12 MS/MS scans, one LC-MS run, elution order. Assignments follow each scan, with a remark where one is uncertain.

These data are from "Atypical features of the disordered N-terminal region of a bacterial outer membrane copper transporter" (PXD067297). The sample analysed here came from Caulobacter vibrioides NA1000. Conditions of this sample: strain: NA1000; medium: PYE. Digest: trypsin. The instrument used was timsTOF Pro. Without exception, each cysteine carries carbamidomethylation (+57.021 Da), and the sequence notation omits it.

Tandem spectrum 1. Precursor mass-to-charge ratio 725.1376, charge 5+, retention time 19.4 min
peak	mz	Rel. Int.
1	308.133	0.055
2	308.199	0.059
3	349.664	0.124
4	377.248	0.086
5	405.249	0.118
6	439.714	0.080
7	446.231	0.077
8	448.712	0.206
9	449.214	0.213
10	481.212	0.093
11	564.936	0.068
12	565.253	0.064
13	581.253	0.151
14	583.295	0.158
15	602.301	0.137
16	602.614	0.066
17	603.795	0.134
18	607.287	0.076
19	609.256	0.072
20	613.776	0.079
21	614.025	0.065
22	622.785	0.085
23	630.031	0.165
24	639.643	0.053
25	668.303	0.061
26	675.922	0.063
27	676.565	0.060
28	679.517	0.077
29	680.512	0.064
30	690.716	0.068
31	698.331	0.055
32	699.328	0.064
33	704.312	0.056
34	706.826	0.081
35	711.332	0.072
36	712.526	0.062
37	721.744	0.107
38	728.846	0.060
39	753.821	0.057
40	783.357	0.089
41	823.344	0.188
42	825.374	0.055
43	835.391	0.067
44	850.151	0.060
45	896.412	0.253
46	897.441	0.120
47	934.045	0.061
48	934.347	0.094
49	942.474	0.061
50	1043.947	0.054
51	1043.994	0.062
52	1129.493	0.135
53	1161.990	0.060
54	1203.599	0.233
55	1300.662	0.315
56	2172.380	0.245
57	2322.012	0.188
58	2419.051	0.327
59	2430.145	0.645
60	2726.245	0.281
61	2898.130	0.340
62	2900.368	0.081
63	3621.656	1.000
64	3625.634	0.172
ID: MPGPEQAAPQADPHAGHHM(+15.99)HHAPPPIPTDHAAER (confidence 0.50) or M(+15.99)PGPEQAAPQADPHAGHHMHHAPPPIPTDHAAER (confidence 0.10)
Labelled peaks, taking the likeliest candidate: y6++ 349.664; int(PPPI) 405.249; y8-H2O++ 439.714; y4 446.231; y8++ 448.712; y8++ isotope 449.214; y5 583.295; y11++ 602.301; y32^5 679.517; y6 698.331; precursor-NH3^5 721.744; y8 896.412; y11 1203.599; y12 1300.662; b22 2322.012; b23 2419.051; b26 2726.245; precursor 3621.656

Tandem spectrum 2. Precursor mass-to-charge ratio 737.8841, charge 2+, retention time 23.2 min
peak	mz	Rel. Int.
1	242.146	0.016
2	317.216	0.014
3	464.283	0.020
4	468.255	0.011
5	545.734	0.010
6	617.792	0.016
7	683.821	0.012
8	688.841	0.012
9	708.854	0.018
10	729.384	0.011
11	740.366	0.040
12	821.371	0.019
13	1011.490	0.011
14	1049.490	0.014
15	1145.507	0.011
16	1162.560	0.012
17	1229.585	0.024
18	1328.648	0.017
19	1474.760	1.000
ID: RPVDTQGAADFAVK (confidence 0.90)
Labelled peaks: y3 317.216; y4 464.283; b4 468.255; b10 1011.490; b12 1229.585; b13 1328.648; precursor 1474.760

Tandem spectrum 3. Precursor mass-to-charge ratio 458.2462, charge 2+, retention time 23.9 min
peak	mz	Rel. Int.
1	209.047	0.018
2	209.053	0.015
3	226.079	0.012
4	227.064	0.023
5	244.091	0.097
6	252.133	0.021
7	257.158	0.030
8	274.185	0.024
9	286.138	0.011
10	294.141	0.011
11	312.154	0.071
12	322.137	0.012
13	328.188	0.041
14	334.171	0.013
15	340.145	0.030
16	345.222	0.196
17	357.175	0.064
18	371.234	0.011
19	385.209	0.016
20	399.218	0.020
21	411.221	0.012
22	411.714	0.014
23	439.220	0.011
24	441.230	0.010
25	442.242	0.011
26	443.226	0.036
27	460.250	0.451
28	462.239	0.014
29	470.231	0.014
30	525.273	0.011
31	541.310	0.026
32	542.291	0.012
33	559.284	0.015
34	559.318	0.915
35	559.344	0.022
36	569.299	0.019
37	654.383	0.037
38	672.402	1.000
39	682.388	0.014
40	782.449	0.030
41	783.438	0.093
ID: DQLVDAVR (confidence 0.99)
Labelled peaks: b2-H2O 226.079; b2-NH3 227.064; b2 244.091; y2-NH3 257.158; y2 274.185; int(VDA) 286.138; y6-NH3++ 328.188; b3-NH3 340.145; y3 345.222; b3 357.175; int(LVDA) 399.218; b4-NH3 439.220; y4-H2O 442.242; y4-NH3 443.226; y4 460.250; y5-H2O 541.310; y5-NH3 542.291; y5 559.318; y6-H2O 654.383; y6 672.402; y7-H2O 782.449; y7-NH3 783.438

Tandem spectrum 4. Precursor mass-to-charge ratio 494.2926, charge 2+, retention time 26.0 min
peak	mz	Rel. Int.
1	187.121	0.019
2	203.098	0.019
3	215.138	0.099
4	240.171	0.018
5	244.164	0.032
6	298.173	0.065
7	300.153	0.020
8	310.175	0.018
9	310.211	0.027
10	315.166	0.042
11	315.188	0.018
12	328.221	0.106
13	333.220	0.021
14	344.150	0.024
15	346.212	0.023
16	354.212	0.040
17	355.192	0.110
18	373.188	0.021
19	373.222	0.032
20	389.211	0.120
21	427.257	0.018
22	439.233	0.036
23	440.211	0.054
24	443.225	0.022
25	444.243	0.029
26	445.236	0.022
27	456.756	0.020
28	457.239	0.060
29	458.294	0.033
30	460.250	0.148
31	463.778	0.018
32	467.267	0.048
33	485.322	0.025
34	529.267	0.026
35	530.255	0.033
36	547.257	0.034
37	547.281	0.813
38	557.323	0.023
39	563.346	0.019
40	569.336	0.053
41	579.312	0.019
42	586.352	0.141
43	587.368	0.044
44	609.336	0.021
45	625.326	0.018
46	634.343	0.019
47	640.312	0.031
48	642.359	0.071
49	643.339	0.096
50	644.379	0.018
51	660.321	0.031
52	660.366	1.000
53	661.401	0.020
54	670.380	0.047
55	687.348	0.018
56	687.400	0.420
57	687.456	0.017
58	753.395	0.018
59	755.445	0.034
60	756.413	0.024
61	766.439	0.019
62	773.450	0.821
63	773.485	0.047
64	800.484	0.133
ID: TLILSAGQGK (confidence 0.99)
Labelled peaks: b2 215.138; b3-H2O 310.211; y3-NH3 315.166; b3 328.221; y4 389.211; y5-NH3 443.225; y5 460.250; y6-H2O 529.267; y6-NH3 530.255; y6 547.281; y7-H2O 642.359; y7-NH3 643.339; y7 660.366; y8-H2O 755.445; b8-H2O 766.439; y8 773.450
Further peaks fit a co-eluting peptide: DALTTLQPK/2 at m/z 493.78, with y2 244.164; b3 300.153; y5 586.352; y6 687.400; y7 800.484

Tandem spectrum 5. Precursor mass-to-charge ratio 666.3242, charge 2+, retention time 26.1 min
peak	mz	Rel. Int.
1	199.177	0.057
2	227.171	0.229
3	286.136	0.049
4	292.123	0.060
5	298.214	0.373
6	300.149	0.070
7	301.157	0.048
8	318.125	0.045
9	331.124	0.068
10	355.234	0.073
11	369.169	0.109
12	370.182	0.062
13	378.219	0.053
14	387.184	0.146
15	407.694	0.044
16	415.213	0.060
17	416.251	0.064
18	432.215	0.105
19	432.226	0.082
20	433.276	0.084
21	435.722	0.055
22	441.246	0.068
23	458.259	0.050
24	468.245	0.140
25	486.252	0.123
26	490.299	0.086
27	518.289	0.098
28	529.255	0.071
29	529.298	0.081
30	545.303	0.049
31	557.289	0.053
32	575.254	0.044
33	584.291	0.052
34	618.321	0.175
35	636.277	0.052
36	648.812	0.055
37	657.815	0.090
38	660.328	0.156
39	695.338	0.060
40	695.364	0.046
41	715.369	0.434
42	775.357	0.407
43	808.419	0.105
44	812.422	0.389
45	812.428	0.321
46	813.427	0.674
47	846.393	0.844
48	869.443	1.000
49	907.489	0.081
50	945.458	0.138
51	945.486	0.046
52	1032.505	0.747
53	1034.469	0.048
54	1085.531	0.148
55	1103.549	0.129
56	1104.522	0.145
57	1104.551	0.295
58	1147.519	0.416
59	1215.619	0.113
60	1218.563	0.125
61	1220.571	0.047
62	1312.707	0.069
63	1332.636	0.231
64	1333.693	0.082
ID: IADSVADDIEAGR (confidence 0.99)
Labelled peaks: int(VAD) 286.136; b3 300.149; b4 387.184; y4 432.215; a5 458.259; b5-H2O 468.245; b5 486.252; a6 529.298; y5 545.303; b6 557.289; precursor-NH3++ 657.815; y6 660.328; y7 775.357; y8 846.393; y9 945.458; y10 1032.505; y11 1147.519; y12 1218.563
Further peaks fit a co-eluting peptide: ILAYGPPPTSGTR/2 at m/z 665.36, with b3 298.214; y6 618.321; y7 715.369; y8 812.422; y9 869.443; y11 1103.549

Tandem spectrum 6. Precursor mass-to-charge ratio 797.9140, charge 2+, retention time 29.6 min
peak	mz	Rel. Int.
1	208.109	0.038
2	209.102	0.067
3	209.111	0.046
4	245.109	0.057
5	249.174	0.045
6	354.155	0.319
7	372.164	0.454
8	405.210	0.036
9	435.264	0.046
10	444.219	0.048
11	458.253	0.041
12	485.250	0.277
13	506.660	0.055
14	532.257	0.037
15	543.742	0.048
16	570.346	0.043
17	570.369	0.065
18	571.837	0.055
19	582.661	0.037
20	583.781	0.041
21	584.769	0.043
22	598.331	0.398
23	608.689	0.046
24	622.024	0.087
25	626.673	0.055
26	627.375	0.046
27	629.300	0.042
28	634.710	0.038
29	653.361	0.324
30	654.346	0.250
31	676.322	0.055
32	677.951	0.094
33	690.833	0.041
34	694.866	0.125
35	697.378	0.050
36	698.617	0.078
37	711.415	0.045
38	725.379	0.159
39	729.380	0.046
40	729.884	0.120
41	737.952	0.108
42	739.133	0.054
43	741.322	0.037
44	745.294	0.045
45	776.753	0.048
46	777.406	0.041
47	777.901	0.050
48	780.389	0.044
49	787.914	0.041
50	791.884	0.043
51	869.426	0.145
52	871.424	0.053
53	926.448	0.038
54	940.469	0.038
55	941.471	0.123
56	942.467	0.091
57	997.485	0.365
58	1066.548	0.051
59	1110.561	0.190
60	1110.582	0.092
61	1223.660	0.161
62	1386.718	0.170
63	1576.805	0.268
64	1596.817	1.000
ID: HAYLLGASEPLMHR (confidence 0.99)
Labelled peaks: b2 209.102; b3-H2O 354.155; b3 372.164; b4 485.250; b5 598.331; y5 653.361; y13++ 729.380; y7 869.426; y8 940.469; b9 942.467; y9 997.485; y10 1110.582; y11 1223.660; y12 1386.718

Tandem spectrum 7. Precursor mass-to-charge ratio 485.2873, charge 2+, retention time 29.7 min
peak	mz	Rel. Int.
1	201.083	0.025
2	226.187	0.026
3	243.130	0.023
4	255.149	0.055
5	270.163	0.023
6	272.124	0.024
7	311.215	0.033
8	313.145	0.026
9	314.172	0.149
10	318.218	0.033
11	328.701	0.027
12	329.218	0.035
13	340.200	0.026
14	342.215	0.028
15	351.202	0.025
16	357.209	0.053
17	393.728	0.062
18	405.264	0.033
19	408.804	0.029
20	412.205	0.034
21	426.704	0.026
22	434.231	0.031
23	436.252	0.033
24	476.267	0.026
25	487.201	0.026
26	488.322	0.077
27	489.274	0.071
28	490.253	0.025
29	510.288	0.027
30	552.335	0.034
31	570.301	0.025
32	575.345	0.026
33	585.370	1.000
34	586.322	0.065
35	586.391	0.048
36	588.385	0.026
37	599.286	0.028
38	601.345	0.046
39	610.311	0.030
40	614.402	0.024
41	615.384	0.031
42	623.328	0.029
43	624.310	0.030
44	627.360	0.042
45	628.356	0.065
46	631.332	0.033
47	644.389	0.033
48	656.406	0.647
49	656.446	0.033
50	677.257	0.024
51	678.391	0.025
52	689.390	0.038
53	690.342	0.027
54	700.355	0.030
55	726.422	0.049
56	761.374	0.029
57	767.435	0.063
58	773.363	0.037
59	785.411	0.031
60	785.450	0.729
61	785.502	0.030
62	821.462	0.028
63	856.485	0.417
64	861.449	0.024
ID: IAEAPLSLR (confidence 0.99)
Labelled peaks: int(AEA) 272.124; b3 314.172; y4 488.322; y5 585.370; y6 656.406; y7-H2O 767.435; y7 785.450; y8 856.485

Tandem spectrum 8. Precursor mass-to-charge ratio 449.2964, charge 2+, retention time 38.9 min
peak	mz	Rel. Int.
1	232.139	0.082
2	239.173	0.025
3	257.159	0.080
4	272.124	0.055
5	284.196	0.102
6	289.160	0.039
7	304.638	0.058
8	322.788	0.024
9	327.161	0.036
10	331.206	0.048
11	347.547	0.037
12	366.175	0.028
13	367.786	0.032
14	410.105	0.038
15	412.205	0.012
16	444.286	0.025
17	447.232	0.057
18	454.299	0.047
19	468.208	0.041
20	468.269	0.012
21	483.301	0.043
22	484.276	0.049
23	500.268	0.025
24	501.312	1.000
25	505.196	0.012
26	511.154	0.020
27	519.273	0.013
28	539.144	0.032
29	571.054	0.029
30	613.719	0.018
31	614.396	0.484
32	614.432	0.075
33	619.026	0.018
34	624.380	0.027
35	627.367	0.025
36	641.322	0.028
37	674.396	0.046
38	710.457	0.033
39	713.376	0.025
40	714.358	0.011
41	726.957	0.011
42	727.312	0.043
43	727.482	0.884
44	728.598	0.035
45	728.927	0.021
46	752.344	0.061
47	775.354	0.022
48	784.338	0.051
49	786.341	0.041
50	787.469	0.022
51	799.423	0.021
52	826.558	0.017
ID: AVLIGLVGR (confidence 0.99)
Labelled peaks: y2 232.139; b3 284.196; y3 331.206; y4 444.286; b5 454.299; y5 501.312; y6 614.396; y7-NH3 710.457; y7 727.482; y8 826.558

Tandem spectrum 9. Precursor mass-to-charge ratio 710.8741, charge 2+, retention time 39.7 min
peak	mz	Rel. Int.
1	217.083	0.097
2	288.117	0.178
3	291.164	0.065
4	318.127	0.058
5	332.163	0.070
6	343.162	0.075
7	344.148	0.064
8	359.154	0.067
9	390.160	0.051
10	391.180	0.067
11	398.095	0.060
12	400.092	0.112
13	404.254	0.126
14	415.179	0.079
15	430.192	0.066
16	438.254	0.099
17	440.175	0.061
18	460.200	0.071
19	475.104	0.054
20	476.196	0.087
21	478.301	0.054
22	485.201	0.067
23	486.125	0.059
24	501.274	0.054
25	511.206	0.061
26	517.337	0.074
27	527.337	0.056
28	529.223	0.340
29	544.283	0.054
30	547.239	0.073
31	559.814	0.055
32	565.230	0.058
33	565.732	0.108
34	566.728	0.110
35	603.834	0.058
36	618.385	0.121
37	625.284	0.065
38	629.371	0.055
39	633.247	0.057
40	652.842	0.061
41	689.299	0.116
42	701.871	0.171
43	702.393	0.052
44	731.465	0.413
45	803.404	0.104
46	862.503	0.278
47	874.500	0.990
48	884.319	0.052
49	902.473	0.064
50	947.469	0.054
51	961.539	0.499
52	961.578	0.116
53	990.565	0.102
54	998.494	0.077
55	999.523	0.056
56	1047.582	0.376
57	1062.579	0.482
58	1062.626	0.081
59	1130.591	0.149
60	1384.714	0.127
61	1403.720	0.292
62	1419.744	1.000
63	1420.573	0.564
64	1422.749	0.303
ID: TDAATSPALDFIAK (confidence 0.90)
Labelled peaks: b2 217.083; b3 288.117; b4 359.154; b5 460.200; y4 478.301; b6-H2O 529.223; b6 547.239; precursor-H2O++ 701.871; y8 874.500; y9 961.539; y10 1062.579
Further peaks fit a co-eluting peptide: VGDTGQMLTLIGSK/2 at m/z 710.38, with y3 291.164; b5 430.192; y7 731.465; y8 862.503; y9 990.565; y10 1047.582

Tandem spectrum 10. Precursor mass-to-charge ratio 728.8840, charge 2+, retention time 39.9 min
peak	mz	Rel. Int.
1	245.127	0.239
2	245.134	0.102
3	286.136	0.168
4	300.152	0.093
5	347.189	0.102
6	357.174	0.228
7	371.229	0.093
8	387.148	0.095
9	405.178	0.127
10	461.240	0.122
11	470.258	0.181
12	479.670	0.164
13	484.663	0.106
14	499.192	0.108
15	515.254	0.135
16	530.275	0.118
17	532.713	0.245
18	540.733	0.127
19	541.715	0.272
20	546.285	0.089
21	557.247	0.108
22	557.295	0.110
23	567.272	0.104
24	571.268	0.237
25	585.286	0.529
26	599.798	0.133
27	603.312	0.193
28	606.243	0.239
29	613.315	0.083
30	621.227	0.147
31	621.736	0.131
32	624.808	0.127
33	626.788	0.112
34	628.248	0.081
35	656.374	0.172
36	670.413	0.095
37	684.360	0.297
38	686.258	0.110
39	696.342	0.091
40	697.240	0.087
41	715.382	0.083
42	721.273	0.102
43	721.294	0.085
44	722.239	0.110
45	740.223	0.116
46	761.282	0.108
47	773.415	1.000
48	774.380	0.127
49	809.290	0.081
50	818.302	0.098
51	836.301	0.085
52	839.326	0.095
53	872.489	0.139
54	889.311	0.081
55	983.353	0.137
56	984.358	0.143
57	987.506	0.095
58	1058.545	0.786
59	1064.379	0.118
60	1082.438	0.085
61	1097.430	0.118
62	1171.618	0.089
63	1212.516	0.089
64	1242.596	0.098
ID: VADIADVGLGEELR (confidence 0.99)
Labelled peaks: b3 286.136; int(ADI) 300.152; int(GLGE) 357.174; b5 470.258; y4 546.285; b6-H2O 567.272; b6 585.286; y5 603.312; b7 684.360; y7 773.415; y8 872.489; y9 987.506; y10 1058.545; y11 1171.618

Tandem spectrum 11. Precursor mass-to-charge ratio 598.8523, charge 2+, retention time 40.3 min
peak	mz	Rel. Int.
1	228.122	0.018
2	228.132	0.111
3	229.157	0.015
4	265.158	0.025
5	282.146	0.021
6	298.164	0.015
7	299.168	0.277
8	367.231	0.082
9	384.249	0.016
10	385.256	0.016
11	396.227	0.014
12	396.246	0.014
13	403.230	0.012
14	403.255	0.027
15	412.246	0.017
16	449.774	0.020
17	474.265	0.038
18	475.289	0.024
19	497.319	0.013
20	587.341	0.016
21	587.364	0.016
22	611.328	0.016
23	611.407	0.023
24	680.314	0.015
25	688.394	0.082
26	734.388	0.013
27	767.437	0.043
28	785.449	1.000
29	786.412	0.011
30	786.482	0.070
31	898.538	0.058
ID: NLALVHGFAVR (confidence 0.55)
Labelled peaks: b2 228.132; b3-NH3 282.146; b3 299.168; y8++ 449.774; b7-NH3 688.394; y7 785.449; y8 898.538

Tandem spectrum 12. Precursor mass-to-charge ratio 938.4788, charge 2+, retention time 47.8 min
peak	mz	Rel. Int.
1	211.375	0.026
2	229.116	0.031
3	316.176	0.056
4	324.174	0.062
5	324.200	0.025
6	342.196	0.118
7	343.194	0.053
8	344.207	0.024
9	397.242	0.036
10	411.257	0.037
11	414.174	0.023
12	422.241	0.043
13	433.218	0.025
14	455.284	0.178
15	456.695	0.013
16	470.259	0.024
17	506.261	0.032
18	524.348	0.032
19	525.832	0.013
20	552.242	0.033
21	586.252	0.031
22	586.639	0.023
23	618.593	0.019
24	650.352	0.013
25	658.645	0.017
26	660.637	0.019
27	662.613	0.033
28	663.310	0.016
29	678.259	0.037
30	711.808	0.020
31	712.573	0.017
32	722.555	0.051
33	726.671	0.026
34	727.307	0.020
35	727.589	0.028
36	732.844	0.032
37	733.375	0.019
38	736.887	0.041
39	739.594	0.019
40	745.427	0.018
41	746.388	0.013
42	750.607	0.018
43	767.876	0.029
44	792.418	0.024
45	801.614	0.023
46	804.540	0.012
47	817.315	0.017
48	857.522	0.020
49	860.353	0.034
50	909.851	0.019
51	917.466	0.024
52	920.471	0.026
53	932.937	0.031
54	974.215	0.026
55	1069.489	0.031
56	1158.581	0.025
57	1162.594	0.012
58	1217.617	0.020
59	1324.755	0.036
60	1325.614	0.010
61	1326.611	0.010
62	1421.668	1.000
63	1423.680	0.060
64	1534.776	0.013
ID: EVILPPGFDYSVTEGPR (confidence 0.60)
Labelled peaks: b2 229.116; b3 342.196; b4 455.284; y14++ 767.876; y13 1421.668; y14 1534.776